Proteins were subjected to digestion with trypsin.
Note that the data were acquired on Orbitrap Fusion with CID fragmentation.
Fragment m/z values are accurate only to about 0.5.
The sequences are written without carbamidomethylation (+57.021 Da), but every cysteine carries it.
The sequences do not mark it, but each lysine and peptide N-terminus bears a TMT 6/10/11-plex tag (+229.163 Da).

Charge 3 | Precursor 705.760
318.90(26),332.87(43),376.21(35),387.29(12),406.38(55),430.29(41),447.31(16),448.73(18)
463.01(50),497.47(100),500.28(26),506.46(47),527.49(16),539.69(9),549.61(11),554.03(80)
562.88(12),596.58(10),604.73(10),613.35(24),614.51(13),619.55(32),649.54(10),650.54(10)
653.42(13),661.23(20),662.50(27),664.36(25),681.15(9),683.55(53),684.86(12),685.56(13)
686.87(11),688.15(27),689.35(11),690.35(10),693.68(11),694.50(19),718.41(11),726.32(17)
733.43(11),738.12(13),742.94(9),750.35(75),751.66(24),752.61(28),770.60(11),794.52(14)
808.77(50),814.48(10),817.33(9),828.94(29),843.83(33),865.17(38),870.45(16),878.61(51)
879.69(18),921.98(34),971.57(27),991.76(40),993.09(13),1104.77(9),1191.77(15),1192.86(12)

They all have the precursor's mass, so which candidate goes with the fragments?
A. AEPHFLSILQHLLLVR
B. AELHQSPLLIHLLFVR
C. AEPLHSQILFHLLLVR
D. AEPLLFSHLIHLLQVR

A

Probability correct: 0.99
Peak identities:
| m/z | ion |
|---|---|
| 387.29 | y3 |
| 500.28 | y4 |
| 613.35 | y5 |
| 750.35 | y6 |
| 878.61 | y7 |
| 991.76 | y8 |
| 1104.77 | y9 |
| 1191.77 | y10 |
| 596.58 | y10²⁺ |
| 653.42 | y11²⁺ |
| 843.83 | y14²⁺ |
| 430.29 | b2 |
| 527.49 | b3 |
| 664.36 | b4 |
| 332.87 | b4²⁺ |
| 406.38 | b5²⁺ |
| 463.01 | b6²⁺ |
| 506.46 | b7²⁺ |
| 619.55 | b9²⁺ |
| 683.55 | b10²⁺ |
| 808.77 | b12²⁺ |
| 865.17 | b13²⁺ |
| 921.98 | b14²⁺ |
| 971.57 | b15²⁺ |
| 733.43 | y6-NH3 |
| 554.03 | b8-H2O²⁺ |
| 742.94 | b11-H2O²⁺ |
| 562.88 | b8²⁺ or y14³⁺ |
| 879.69 | y7 isotope |
| 1192.86 | y10 isotope |